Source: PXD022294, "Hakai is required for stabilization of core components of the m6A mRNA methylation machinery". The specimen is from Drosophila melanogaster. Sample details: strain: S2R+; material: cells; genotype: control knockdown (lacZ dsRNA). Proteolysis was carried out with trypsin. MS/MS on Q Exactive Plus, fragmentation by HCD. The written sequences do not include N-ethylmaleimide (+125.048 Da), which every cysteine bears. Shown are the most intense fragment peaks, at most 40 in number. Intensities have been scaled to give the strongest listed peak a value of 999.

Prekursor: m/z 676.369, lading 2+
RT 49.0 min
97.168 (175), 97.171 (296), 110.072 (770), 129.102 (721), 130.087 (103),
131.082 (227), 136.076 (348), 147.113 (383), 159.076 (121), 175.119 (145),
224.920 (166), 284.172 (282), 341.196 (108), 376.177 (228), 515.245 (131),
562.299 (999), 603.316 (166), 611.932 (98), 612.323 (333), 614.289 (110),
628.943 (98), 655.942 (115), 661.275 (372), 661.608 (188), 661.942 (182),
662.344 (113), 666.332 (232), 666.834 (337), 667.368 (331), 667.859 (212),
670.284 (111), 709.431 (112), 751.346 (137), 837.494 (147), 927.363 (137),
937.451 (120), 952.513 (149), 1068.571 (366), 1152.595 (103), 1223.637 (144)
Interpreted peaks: 147.113 y1 +K | 284.172 y2 +H | 709.431 y6 | 837.494 y7 +Q | 952.513 y8 +D | 1152.595 y10 +AE | 1223.637 y11 +A | 612.323 y11++ | 515.245 b5 | 1068.571 b10 | 603.316 b11++ +H | 129.102 y1-H2O | 130.087 y1-NH3 | 667.368 parent-H2O++ | 667.859 parent-NH3++ | 110.072 imm H
Candidate peptides:
1) KAAEDQLAQIHK | 0.99
Modifications: none
Chemical formula: C58H98N18O19
Bond coverage: 7 of 11
Protein: GH01576p (msk, Q86NK4)